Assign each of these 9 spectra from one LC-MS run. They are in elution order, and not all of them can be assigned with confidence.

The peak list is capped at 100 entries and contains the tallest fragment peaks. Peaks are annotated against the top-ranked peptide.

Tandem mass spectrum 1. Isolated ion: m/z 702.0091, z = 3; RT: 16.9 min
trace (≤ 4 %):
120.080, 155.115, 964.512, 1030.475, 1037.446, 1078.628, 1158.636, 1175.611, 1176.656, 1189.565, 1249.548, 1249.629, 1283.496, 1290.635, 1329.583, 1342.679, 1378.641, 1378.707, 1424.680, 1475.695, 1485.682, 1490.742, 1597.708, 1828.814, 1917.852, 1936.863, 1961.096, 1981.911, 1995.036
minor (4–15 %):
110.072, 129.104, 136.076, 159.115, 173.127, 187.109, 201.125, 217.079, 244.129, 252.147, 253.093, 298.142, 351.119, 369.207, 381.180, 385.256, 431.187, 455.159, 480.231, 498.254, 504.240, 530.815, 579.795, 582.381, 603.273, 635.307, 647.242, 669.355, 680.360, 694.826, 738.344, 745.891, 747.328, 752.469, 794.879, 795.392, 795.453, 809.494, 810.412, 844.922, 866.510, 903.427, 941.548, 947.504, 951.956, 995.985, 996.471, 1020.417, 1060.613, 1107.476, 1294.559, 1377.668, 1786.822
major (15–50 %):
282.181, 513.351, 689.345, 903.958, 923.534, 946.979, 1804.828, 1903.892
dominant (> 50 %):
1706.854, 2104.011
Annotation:
y_4	513.351
y_5 +S[Phospho]	680.360
y_9	964.512
y_11++ +HG	579.795
y_13++ +DD	694.826
y_14 +S	1475.695
y_14++	738.344
y_15++ +I	794.879
y_17 +SE	1804.828
y_18 +V	1903.892
y_18+++	635.307
y_19++ +S	995.985
b_2 +LS	201.125
b_15	1424.680
y_1-H2O	129.104
y_5-H3PO4	582.381
y_7-H3PO4	752.469
y_8-H3PO4	809.494
y_9-H3PO4	866.510
y_10-H3PO4	923.534
y_11-H3PO4	1060.613
y_11-H3PO4++	530.815
y_12-H3PO4	1175.611
y_13-H3PO4	1290.635
y_14-H3PO4	1377.668
y_14-H3PO4++	689.345
y_15-H3PO4	1490.742
y_15-H3PO4++	745.891
y_16-H3PO4++	810.412
y_17-H3PO4	1706.854
y_17-H2O	1786.822
y_19-H3PO4++	946.979
b_3-H2O	282.181
b_4-H2O	369.207
b_5-H2O	498.254
a_2	173.127
p-H3PO4+++	669.355
p	2104.011
internal SV-CO	159.115
internal SV	187.109
internal DH	253.093
internal SDDH	455.159
Imm-H	110.072
Candidate sequences:
- LSVSEISDDHGGGAVS[Phospho]PLRK (almost certain)
Mass error: +2.7 ppm | Neutral mass: 2103.005 Da

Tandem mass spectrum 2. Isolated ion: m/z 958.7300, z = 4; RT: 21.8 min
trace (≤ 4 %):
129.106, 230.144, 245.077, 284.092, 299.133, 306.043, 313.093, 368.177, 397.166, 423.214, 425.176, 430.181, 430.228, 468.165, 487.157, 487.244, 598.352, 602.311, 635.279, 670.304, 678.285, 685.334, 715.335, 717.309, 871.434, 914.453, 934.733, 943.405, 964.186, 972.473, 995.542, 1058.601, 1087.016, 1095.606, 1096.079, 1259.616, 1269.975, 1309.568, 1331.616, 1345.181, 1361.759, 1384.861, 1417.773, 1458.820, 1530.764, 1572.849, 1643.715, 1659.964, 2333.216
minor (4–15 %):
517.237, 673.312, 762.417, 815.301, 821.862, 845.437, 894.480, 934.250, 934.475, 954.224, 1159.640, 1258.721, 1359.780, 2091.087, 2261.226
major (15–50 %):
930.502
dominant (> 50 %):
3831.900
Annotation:
y_7	762.417
y_9 +PA	930.502
y_10 +K	1058.601
y_11 +T	1159.640
y_12 +V	1258.721
y_13 +T	1359.780
y_14 +V	1458.820
y_15 +N	1572.849
y_17++ +QS	894.480
y_19++ +TT	995.542
y_20 +T	2091.087
y_21++ +V	1095.606
y_22 +A	2261.226
b_6	815.301
b_7 +K	943.405
b_15++	821.862
b_20++	1087.016
b_7-H3PO4	845.437
b_7-H3PO4++	423.214
b_12-H3PO4	1331.616
p-H3PO4++++	934.250
p-H2O++++	954.224
p	3831.900
internal PSN	299.133
internal PSNFA	517.237
Candidate sequences:
- RNTS[Phospho]FEKPSQSSAAAVTTTQSNVTVTKPAPSNFAVK (about even)
- RNT[Phospho]SFEKPSQSSAAAVTTTQSNVTVTKPAPSNFAVK (less likely)
These differ only in where the modification sits.
Neutral mass: 3830.891 Da

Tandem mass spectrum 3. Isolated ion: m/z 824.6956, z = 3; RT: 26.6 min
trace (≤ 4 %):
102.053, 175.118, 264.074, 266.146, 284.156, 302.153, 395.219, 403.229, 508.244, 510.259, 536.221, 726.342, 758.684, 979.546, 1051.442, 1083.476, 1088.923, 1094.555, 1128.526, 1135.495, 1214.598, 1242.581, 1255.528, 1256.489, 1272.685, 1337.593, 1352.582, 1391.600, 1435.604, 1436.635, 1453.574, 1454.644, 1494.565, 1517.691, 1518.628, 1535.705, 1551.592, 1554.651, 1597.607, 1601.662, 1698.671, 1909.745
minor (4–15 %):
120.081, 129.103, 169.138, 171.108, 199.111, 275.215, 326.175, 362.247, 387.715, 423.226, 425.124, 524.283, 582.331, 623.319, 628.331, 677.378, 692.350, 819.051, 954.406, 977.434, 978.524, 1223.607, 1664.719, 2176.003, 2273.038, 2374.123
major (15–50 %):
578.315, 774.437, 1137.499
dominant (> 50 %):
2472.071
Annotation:
y_5	578.315
y_6 +V	677.378
y_7 +P	774.437
y_7++	387.715
y_9 +GF	978.524
y_20++	1137.499
b_2 +TP	199.111
b_13	1494.565
b_14 +G	1551.592
b_15 +F	1698.671
y_1-H2O	129.103
y_14-H3PO4	1535.705
y_15-H3PO4	1664.719
y_20-H3PO4	2176.003
y_21-H3PO4	2273.038
b_7-H2O	692.350
b_14-H3PO4	1453.574
p	2472.071
internal GFP	302.153
internal PVE	326.175
internal PPVE	423.226
internal PPVES	510.259
internal PVSESK	628.331
Imm-F	120.081
Candidate sequences:
- TPPVESVES[Phospho]EDEDGFPVSESKK (about even)
- TPPVES[Phospho]VESEDEDGFPVSESKK (less likely)
These differ only in where the modification sits.
Neutral mass: 2471.065 Da

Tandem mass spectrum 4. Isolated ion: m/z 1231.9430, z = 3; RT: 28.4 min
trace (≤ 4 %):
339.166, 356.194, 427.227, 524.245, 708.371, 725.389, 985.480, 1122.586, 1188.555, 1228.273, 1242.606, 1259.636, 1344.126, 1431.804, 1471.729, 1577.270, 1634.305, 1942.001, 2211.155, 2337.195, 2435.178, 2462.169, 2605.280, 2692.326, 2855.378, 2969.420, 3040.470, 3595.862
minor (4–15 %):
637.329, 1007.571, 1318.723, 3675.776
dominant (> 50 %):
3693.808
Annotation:
y_8	1007.571
y_9 +D	1122.586
y_11 +PV	1318.723
y_12 +L	1431.804
y_17	1942.001
y_20 +PTA	2211.155
y_22 +GS[Phospho]	2435.178
y_24 +GI	2605.280
y_25 +S	2692.326
y_26 +Y	2855.378
y_27 +N	2969.420
y_28 +A	3040.470
y_29++ +L	1577.270
y_30++ +N	1634.305
b_3 +QNL	356.194
b_4 +A	427.227
b_7 +NLA	725.389
b_12	1259.636
b_23++	1188.555
b_26++ +PVD	1344.126
y_22-H3PO4	2337.195
y_28-H3PO4++	1471.729
b_3-NH3	339.166
b_5-NH3	524.245
b_6-NH3	637.329
b_7-NH3	708.371
b_9-NH3	985.480
b_12-NH3	1242.606
p	3693.808
Candidate sequences:
- QNLANLANYSGIGS[Phospho]PTATSGHQLPVDPLYAQFLR (highly likely)
Mass error: +2.3 ppm | Neutral mass: 3692.807 Da

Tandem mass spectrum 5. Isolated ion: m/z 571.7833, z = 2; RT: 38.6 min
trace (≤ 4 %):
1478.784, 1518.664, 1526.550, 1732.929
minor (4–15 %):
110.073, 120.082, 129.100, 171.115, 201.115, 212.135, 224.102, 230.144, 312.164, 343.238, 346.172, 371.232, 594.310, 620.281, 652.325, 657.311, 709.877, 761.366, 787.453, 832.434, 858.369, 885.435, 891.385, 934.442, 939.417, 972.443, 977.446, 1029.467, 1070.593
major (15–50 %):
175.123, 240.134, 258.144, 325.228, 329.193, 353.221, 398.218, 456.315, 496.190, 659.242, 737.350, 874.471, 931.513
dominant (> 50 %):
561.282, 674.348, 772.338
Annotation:
y_3 +PGR	329.193
y_4 +S[Phospho]	496.190
y_5 +Y	659.242
y_6 +L	772.338
y_7 +L	885.435
y_8 +S	972.443
y_9 +G	1029.467
b_2 +LG	171.115
b_3 +S	258.144
b_4 +L	371.232
y_3-NH3	312.164
y_4-H3PO4	398.218
y_5-H3PO4	561.282
y_7-H3PO4	787.453
y_8-H3PO4	874.471
y_9-H3PO4	931.513
b_3-H2O	240.134
b_4-H2O	353.221
Candidate sequences:
- LGSLLYS[Phospho]PGR (almost certain)
Mass error: -1.1 ppm | Neutral mass: 1141.552 Da

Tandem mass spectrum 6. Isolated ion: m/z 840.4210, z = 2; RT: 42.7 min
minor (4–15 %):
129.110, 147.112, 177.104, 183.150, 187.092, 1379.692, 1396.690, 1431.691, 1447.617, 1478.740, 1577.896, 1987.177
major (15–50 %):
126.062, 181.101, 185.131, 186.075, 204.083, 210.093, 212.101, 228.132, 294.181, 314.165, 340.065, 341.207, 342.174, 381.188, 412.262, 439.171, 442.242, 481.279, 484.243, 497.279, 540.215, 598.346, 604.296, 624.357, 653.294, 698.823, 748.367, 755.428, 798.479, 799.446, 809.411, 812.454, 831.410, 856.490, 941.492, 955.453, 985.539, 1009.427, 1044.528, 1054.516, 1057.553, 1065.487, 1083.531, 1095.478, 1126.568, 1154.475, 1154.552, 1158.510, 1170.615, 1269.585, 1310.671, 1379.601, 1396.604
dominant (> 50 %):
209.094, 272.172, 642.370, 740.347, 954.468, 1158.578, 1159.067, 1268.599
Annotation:
y_2 +PR	272.172
y_3 +S[Phospho]	439.171
y_4 +T	540.215
y_5 +L	653.294
y_6 +S	740.347
y_8 +TL	954.468
y_10 +AE	1154.552
y_11 +N	1268.599
y_12++ +Q	698.823
y_13++ +V	748.367
b_2 +IA	185.131
b_4 +VQ	412.262
y_4-H3PO4	442.242
y_7-H3PO4	755.428
y_8-H3PO4	856.490
y_9-H3PO4	985.539
y_9-H2O	1065.487
y_11-H3PO4	1170.615
y_12-NH3	1379.601
b_8-H2O	809.411
b_13-H3PO4	1310.671
p-H2O++	831.410
Candidate sequences:
- IAVQNAETLSLTS[Phospho]PR (highly likely)
Mass error: -1.0 ppm | Neutral mass: 1678.827 Da

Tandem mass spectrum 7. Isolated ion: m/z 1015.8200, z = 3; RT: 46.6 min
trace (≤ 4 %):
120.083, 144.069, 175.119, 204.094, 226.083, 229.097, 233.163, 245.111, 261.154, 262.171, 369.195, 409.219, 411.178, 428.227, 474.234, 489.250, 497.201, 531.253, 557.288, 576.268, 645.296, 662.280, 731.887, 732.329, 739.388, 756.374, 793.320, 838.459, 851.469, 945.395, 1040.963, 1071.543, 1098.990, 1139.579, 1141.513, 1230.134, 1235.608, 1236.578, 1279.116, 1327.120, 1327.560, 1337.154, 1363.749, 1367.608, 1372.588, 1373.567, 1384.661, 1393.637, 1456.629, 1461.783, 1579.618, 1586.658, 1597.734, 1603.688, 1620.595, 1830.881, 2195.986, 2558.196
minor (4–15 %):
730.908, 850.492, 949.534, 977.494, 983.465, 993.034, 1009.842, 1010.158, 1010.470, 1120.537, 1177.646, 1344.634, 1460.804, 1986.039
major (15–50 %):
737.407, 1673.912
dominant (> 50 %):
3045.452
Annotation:
y_1 +R	175.119
y_6	737.407
y_7 +L	850.492
y_10 +EVV	1177.646
y_12 +AD	1363.749
y_13 +P	1460.804
y_13++	730.908
y_15 +GR	1673.912
y_18++ +PVD	993.034
y_23++	1235.608
y_24++ +S	1279.116
b_4	489.250
b_5 +S	576.268
b_15++	793.320
b_21	2195.986
y_24-H3PO4++	1230.134
y_25-H2O++	1327.120
y_26-NH3++	1384.661
b_6-H2O	645.296
a_2	233.163
p-NH3+++	1010.158
p	3045.452
internal VDGR	428.227
Imm-F	120.083
Candidate sequences:
- IFNNSSGSSS[Phospho]PVDGRPADEVVLPNTLHR (about even)
- IFNNSS[Phospho]GSSSPVDGRPADEVVLPNTLHR (less likely)
- IFNNSSGS[Phospho]SSPVDGRPADEVVLPNTLHR (less likely)
- IFNNS[Phospho]SGSSSPVDGRPADEVVLPNTLHR (less likely)
These differ only in where the modification sits.
Neutral mass: 3044.438 Da

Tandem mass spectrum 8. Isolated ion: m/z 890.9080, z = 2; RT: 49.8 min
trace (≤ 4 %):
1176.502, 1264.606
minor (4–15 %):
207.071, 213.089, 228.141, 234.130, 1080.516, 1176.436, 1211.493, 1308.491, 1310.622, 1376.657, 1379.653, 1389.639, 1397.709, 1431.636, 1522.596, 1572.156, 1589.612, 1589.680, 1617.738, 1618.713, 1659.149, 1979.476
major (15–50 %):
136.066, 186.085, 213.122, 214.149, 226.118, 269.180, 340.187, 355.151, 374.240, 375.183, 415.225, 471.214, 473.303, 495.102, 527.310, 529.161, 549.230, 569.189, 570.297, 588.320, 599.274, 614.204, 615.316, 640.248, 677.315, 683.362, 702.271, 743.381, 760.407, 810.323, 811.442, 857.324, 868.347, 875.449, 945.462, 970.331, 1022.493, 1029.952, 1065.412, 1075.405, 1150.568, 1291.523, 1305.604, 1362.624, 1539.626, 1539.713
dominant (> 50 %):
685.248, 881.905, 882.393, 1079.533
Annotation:
y_3 +LNK	374.240
y_4 +V	473.303
y_5 +D	588.320
y_7 +AT	760.407
y_8 +D	875.449
y_9 +F	1022.493
y_10 +G	1079.533
y_11 +A	1150.568
y_12 +N	1264.606
y_13 +D	1379.653
b_6	702.271
b_12	1308.491
y_7-NH3	743.381
y_13-NH3	1362.624
b_6-NH3	685.248
b_10-NH3	1075.405
b_11-NH3	1176.436
p-H2O++	881.905
p-NH3++	882.393
Candidate sequences:
- QLC[Carbamidomethyl]DNAGFDATDVLNK (almost certain)
Mass error: -4.7 ppm | Neutral mass: 1779.801 Da

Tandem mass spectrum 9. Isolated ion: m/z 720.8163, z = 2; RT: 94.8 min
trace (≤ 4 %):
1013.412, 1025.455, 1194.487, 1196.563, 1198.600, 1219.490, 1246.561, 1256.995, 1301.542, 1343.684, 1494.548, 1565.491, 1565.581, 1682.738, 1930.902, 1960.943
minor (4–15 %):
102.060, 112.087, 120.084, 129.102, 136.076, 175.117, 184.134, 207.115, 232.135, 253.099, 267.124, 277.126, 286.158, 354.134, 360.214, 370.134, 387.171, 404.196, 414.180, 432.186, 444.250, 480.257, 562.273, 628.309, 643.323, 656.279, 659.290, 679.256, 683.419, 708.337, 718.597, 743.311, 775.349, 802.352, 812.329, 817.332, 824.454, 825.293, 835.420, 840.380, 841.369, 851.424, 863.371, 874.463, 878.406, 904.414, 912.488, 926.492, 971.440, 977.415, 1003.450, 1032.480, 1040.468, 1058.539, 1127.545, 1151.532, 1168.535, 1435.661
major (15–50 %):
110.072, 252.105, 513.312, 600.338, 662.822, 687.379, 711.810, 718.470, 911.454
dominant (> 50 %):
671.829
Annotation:
y_1 +R	175.117
y_4 +PLQ	513.312
y_5 +S	600.338
y_6 +S	687.379
y_8 +SH	911.454
y_9 +F	1058.539
y_10-H3PO4	1127.545
y_11-H3PO4	1198.600
y_12-H3PO4++	643.323
b_5-H3PO4	432.186
b_7-H3PO4	656.279
b_8-H3PO4	743.311
b_11-H3PO4	1040.468
b_12-H3PO4	1168.535
p-H3PO4++	671.829
p-H2O++	711.810
Imm-H	110.072
Imm-R-NH3	112.087
Candidate sequences:
- GSAS[Phospho]FSHSSPLQR (highly likely)
- GS[Phospho]ASFSHSSPLQR (less likely)
These differ only in where the modification sits.
Mass error: -1.0 ppm | Neutral mass: 1439.618 Da

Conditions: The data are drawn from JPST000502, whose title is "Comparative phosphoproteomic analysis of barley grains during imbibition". Recorded for this sample: organism: Hordeum vulgare; strain: Golden Promise; material: embryo; extract: phosphopeptide enrichment (HAMMOC, titania). The protein sample was treated with trypsin for digestion. Run on TripleTOF 5600.